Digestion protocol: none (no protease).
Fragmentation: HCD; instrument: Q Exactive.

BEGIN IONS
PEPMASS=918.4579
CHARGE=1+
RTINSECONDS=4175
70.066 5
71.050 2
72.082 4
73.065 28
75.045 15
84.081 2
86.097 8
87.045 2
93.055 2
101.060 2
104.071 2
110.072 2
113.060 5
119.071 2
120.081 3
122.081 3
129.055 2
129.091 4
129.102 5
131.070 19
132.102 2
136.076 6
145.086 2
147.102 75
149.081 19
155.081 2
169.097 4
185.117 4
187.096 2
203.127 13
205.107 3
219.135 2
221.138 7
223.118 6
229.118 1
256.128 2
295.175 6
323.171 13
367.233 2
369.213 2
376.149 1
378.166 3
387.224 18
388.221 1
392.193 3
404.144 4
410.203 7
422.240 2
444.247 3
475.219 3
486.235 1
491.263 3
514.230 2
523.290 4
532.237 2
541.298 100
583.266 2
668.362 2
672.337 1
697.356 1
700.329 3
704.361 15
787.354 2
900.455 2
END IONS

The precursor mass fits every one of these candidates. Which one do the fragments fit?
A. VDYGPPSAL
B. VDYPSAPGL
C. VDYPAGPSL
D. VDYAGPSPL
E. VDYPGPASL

Candidate E.

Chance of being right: 99%
Peak assignments:
* 70.07 = immonium P
* 72.08 = immonium V
* 86.10 = immonium L/I
* 132.10 = y1
* 136.08 = immonium Y
* 219.14 = y2
* 256.13 = int. PAS
* 323.17 = int. PGPA
* 369.21 = y4-H2O
* 376.15 = int. DYP
* 378.17 = b3
* 387.22 = y4
* 410.20 = int. PGPAS
* 444.25 = y5
* 475.22 = b4
* 514.23 = b5-H2O
* 523.29 = y6-H2O
* 532.24 = b5
* 541.30 = y6
* 672.34 = a7
* 700.33 = b7
* 704.36 = y7
* 787.35 = b8
* 900.46 = precursor-H2O